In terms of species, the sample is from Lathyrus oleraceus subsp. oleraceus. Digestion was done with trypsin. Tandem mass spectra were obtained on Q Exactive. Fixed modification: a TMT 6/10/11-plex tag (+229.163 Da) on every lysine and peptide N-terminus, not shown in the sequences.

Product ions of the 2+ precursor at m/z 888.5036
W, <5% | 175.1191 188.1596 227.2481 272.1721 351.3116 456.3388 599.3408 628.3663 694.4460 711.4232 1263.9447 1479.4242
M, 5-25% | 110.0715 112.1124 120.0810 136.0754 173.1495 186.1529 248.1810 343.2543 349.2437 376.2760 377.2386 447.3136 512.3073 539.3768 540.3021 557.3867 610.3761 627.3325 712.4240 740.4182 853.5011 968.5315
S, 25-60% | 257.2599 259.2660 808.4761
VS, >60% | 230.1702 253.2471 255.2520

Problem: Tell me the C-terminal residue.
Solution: K (lysine).

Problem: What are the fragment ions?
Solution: y_1 +K = 376.2760 | y_2 +A = 447.3136 | y_3 +Y = 610.3761 | y_4 +T = 711.4232 | y_5 +P = 808.4761 | b_1 +F = 377.2386 | b_2 +Y = 540.3021 | b_3 +S = 627.3325 | b_4 +L = 740.4182 | b_5 +L = 853.5011 | b_6 +D = 968.5315 | a_1 = 349.2437 | a_2 = 512.3073 | a_3 = 599.3408 | a_4 = 712.4240 | F immonium = 120.0810 | Y immonium = 136.0754 | cleaved tag = 230.1702

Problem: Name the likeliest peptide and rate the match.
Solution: FYSLLDPTYAK
Certainty: almost certain
Runners-up: none in contention

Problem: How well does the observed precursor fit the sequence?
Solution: The calculated m/z is 888.5028, so the error is +0.9 ppm.